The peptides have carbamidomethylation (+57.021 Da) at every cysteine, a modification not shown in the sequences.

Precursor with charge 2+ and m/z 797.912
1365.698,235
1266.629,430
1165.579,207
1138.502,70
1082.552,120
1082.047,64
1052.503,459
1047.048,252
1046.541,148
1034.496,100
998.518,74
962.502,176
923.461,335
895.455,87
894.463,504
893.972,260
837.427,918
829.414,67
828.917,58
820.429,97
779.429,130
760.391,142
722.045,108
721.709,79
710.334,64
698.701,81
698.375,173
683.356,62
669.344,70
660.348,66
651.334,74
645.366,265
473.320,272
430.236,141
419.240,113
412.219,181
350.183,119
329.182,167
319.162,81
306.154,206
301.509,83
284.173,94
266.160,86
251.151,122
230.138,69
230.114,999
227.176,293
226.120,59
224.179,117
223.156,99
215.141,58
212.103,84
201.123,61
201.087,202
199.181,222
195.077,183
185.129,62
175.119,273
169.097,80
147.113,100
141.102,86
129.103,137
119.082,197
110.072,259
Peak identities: {"y1": 175.119, "y4": 473.320, "y6": 645.366, "y7": 760.391, "y8": 923.461, "y9": 1052.503, "y10": 1165.579, "y11": 1266.629, "y12": 1365.698, "y12²⁺": 683.356, "b2": 230.114, "b3": 329.182, "b4": 430.236, "y9-H2O": 1034.496, "b2-H2O": 212.103, "b4-H2O": 412.219}
Putative peptide: TQVTIEYDGDKAVR (prob. 99%)
Modifications: none
Molecular formula: C68H111N19O25
Monoisotopic mass: 1593.7999 Da
Matched intensity: 39%
Bond coverage: 9 of 13
Observed mass: 1593.809 Da
Residues whose order the peaks leave open: T1-Q2, G9-D10, K11-V13

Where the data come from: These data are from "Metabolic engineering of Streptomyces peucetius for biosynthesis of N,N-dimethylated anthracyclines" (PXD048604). Origin (species): Streptomyces peucetius subsp. caesius. Enzyme used for proteolysis: trypsin. Data were collected with HCD fragmentation on Q Exactive HF.